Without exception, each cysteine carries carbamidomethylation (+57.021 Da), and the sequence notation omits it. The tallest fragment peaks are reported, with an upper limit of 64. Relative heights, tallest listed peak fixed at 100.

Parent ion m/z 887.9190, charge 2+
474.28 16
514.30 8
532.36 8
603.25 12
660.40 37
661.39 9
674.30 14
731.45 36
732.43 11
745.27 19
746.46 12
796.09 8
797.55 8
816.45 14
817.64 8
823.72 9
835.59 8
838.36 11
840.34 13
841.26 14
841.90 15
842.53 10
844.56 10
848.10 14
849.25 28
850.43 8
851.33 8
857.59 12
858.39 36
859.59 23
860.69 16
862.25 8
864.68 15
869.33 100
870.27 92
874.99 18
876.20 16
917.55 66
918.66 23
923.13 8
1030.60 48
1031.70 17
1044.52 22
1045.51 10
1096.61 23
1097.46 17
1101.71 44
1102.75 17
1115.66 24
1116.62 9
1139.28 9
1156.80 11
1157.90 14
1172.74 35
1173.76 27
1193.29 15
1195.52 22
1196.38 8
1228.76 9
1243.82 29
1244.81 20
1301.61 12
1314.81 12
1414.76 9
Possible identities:
  GCGDAAAAALWAWLDAR, 0.99
Bonds covered: 10 of 16; From protein: Uncharacterized protein (CHLRE_09g396438v5, A0A2K3DEL6); Location: 1902-1918; Measured neutral mass: 1773.823 Da
Fragment matches: {"474.28": "y4", "514.30": "b6-H2O", "532.36": "b6", "603.25": "b7", "660.40": "y5", "661.39": "y5 13C", "674.30": "b8", "731.45": "y6", "732.43": "y6 13C", "745.27": "b9", "746.46": "b9 13C", "840.34": "b10-H2O", "858.39": "b10", "917.55": "y7", "918.66": "y7 13C", "1030.60": "y8", "1031.70": "y8 13C", "1044.52": "b11", "1045.51": "b11 13C", "1101.71": "y9", "1102.75": "y9 13C", "1115.66": "b12", "1116.62": "b12 13C", "1172.74": "y10", "1173.76": "y10 13C", "1243.82": "y11", "1244.81": "y11 13C", "1301.61": "b13", "1314.81": "y12", "1414.76": "b14"}

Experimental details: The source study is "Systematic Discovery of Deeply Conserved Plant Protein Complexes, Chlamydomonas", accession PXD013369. The sample comes from Chlamydomonas reinhardtii. Conditions of this sample: run type: fraction series; strain: UTEX 2337 (cell wall-less); material: whole cells; extract: nuclear extract (CelLytic PN kit); method: size exclusion fractionation (BioSep-SEC-s4000), Orbitrap Fusion; fraction: 27. Proteins were subjected to digestion with trypsin. MS2 resolution: low (0.5 m/z tolerance).